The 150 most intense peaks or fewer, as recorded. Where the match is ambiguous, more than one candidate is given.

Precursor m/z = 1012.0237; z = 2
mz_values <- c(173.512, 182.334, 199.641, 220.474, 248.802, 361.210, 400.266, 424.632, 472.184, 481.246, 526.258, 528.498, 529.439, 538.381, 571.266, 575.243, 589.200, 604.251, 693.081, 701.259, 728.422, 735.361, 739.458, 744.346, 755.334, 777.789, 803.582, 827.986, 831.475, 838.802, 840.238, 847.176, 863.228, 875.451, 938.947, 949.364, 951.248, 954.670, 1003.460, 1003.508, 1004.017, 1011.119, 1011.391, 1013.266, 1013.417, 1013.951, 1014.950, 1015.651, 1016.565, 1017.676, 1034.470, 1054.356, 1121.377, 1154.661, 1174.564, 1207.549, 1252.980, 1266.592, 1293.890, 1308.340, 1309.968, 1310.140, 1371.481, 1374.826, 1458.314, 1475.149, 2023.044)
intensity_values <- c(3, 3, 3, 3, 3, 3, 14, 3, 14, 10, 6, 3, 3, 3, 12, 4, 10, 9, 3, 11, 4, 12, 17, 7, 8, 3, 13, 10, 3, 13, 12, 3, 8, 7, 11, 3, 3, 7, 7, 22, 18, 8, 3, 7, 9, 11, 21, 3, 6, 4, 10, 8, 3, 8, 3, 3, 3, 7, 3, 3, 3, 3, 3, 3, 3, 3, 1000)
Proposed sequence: VNEVEGSGVVGEQPELKPR [low, 60%]
Measured neutral mass: 2022.033 Da
Annotated peaks: 400.27 (y3), 571.27 (b5), 739.46 (y6), 755.33 (b8-NH3), 1003.51 (p-NH3²⁺), 1004.02 (p-NH3²⁺ 13C), 1266.59 (b13-H2O), 2023.04 (p)

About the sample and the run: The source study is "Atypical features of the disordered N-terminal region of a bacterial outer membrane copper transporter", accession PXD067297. Biological source: Caulobacter vibrioides NA1000. Sample details: strain: NA1000; medium: PYE. Protease for the digest: trypsin. The mass spectrometer used for acquisition was timsTOF Pro.